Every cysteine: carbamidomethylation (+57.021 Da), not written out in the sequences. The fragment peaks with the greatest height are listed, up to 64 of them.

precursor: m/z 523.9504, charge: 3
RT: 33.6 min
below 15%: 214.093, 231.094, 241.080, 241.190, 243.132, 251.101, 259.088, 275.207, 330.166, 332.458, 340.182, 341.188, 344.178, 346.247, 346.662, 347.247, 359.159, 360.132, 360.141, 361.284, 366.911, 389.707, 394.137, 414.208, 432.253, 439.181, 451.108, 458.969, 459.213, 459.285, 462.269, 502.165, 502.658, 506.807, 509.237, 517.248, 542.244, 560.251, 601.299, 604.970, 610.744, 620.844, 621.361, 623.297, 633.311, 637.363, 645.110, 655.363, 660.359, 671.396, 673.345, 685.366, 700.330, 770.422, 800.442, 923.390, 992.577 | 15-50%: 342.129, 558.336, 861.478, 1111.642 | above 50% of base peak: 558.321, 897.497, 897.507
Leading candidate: SIEETLPELPDAKK, very high
Precursor mass error: -0.2 ppm | Backbone bonds with an ion: 10 of 13 | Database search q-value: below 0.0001 | From protein: Aspartyl/glutamyl-tRNA(Asn/Gln) amidotransferase subunit B (gatB, Q9A5L1) | Protein positions: 312-325 | Observed mass: 1568.829 Da
Peaks accounted for:
275.207,y2+
346.247,y3+
558.321,y5+
671.396,y6+
800.442,y7+
897.507,y8+
1111.642,y10+
620.844,y11++
685.366,y12++
330.166,b3+
459.213,b4+
560.251,b5+
673.345,b6+
992.577,y9-H2O+
542.244,b5-H2O+
342.129,internal-EET-H2O
360.141,internal-EET

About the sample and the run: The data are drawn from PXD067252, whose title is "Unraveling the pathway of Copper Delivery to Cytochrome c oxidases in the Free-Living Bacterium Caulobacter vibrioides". The sample analysed here came from Caulobacter vibrioides NA1000. Sample conditions: strain: NA1000; material: whole cells. Peptides were produced with trypsin as the protease. MS used: timsTOF Pro.